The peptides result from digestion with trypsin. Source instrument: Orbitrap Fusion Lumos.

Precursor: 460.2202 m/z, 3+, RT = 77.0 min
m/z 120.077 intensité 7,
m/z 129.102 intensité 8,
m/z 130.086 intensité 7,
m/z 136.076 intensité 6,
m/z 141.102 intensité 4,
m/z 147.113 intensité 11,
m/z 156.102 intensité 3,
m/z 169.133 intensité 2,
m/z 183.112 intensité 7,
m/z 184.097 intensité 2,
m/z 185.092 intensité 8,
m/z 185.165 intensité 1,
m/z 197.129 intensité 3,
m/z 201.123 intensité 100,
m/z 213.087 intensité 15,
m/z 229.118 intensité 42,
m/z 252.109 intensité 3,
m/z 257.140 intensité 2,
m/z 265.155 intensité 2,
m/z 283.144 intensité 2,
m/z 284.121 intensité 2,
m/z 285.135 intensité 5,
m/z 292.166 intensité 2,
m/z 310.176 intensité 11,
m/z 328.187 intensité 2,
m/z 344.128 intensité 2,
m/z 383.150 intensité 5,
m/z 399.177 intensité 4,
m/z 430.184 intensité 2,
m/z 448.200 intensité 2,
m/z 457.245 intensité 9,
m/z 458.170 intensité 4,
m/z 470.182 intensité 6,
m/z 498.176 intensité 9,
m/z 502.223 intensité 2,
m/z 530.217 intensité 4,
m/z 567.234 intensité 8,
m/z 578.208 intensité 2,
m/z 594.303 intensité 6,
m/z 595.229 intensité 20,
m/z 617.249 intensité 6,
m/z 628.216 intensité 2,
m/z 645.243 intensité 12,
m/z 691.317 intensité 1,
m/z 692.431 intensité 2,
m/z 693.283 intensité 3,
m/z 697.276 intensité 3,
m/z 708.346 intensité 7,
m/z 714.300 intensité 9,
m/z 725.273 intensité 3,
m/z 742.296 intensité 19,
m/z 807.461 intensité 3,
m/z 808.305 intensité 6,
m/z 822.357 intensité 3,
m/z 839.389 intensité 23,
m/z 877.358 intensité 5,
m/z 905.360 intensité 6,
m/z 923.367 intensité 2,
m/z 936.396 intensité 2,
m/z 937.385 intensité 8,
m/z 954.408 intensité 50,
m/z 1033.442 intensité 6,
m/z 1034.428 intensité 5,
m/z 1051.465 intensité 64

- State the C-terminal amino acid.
  Residue: lysine (K).

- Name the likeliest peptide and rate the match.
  {"DLVPDMNHFYK": "99%"}

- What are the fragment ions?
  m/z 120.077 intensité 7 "none",
m/z 129.102 intensité 8 "y(1)-H2O",
m/z 130.086 intensité 7 "y(1)-NH3",
m/z 136.076 intensité 6 "Y immonium",
m/z 141.102 intensité 4 "none",
m/z 147.113 intensité 11 "y(1)",
m/z 156.102 intensité 3 "none",
m/z 169.133 intensité 2 "int(VP-CO)",
m/z 183.112 intensité 7 "none",
m/z 184.097 intensité 2 "none",
m/z 185.092 intensité 8 "int(PD-CO)",
m/z 185.165 intensité 1 "none",
m/z 197.129 intensité 3 "int(VP)",
m/z 201.123 intensité 100 "a(2)",
m/z 213.087 intensité 15 "int(PD)",
m/z 229.118 intensité 42 "b(2)",
m/z 252.109 intensité 3 "int(NH)",
m/z 257.140 intensité 2 "int(HF-CO)",
m/z 265.155 intensité 2 "none",
m/z 283.144 intensité 2 "none",
m/z 284.121 intensité 2 "none",
m/z 285.135 intensité 5 "int(HF)",
m/z 292.166 intensité 2 "y(2)-H2O",
m/z 310.176 intensité 11 "y(2)",
m/z 328.187 intensité 2 "b(3)",
m/z 344.128 intensité 2 "int(PDM)",
m/z 383.150 intensité 5 "int(MNH)",
m/z 399.177 intensité 4 "int(NHF)",
m/z 430.184 intensité 2 "none",
m/z 448.200 intensité 2 "int(HFY)",
m/z 457.245 intensité 9 "y(3)",
m/z 458.170 intensité 4 "int(PDMN)",
m/z 470.182 intensité 6 "none",
m/z 498.176 intensité 9 "int(DMNH)",
m/z 502.223 intensité 2 "none",
m/z 530.217 intensité 4 "int(MNHF)",
m/z 567.234 intensité 8 "none",
m/z 578.208 intensité 2 "none",
m/z 594.303 intensité 6 "y(4)",
m/z 595.229 intensité 20 "int(PDMNH)",
m/z 617.249 intensité 6 "none",
m/z 628.216 intensité 2 "none",
m/z 645.243 intensité 12 "none",
m/z 691.317 intensité 1 "y(5)-NH3",
m/z 692.431 intensité 2 "none",
m/z 693.283 intensité 3 "none",
m/z 697.276 intensité 3 "none",
m/z 708.346 intensité 7 "y(5)",
m/z 714.300 intensité 9 "none",
m/z 725.273 intensité 3 "none",
m/z 742.296 intensité 19 "int(PDMNHF)",
m/z 807.461 intensité 3 "none",
m/z 808.305 intensité 6 "none",
m/z 822.357 intensité 3 "y(6)-NH3",
m/z 839.389 intensité 23 "y(6)",
m/z 877.358 intensité 5 "none",
m/z 905.360 intensité 6 "none",
m/z 923.367 intensité 2 "none",
m/z 936.396 intensité 2 "y(7)-H2O",
m/z 937.385 intensité 8 "y(7)-NH3",
m/z 954.408 intensité 50 "y(7)",
m/z 1033.442 intensité 6 "none",
m/z 1034.428 intensité 5 "none",
m/z 1051.465 intensité 64 "y(8)"

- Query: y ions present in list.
  y1, y2, y3, y4, y5, y6, y7 and y8.